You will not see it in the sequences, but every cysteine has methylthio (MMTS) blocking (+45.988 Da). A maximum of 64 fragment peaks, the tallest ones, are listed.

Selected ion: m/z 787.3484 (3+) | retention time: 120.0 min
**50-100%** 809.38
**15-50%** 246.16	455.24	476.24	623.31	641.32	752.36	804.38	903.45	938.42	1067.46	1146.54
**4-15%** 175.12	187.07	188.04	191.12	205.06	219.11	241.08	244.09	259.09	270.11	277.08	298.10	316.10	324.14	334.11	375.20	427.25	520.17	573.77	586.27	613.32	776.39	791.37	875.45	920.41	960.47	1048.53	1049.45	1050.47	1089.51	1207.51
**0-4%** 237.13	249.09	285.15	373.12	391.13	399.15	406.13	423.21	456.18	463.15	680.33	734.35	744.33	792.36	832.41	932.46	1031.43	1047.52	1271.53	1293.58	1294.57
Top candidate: AFVHWYVGEGM(+15.99)EEGEFTEAR
Conf.: almost certain, 99%
Mods: oxidation on M11
Chemical formula: C106H146N26O34S
Calculated mass: 2359.0215 Da
Intensity explained: 92%
Bond coverage: 17 of 19
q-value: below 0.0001
Neutral mass: 2359.023 Da
Order not fixed by the main ion series: A1-F2, V3-H4
Explained peaks: [(809.38, "y(7)"), (623.31, "y(5)"), (938.42, "y(8)"), (1067.46, "y(9)"), (903.45, "b(7)"), (804.38, "b(6)"), (246.16, "y(2)"), (641.32, "b(5)"), (476.24, "y(4)"), (455.24, "b(4)"), (1146.54, "b(10)"), (752.36, "y(6)"), (375.20, "y(3)"), (1089.51, "b(9)"), (187.07, "internal GE"), (244.09, "internal GEG"), (960.47, "b(8)"), (175.12, "y(1)"), (920.41, "y(8)-H2O"), (1049.45, "y(9)-H2O"), (613.32, "a(5)"), (205.06, "internal GM(+15.99)"), (334.11, "internal EGM(+15.99)"), (776.39, "a(6)"), (1207.51, "y(11)-CH4SO"), (324.14, "internal HW"), (875.45, "a(7)"), (219.11, "b(2)"), (241.08, "internal EE-H2O"), (427.25, "a(4)"), (277.08, "internal M(+15.99)E"), (191.12, "a(2)"), (586.27, "internal VHWY"), (316.10, "internal EGM(+15.99)-H2O"), (259.09, "internal EE"), (573.77, "b(10)++"), (791.37, "y(7)-H2O"), (1271.53, "y(11)"), (237.13, "internal VH"), (391.13, "internal GEGM(+15.99)"), (1293.58, "b(11)"), (406.13, "internal M(+15.99)EE"), (734.35, "y(6)-H2O"), (463.15, "internal EGM(+15.99)E"), (249.09, "internal M(+15.99)E-CO"), (423.21, "internal VHW")]

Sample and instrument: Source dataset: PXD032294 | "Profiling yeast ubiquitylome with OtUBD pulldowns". The sample is from Saccharomyces cerevisiae. Digestion: trypsin. The mass spectrometer used for acquisition was Q Exactive.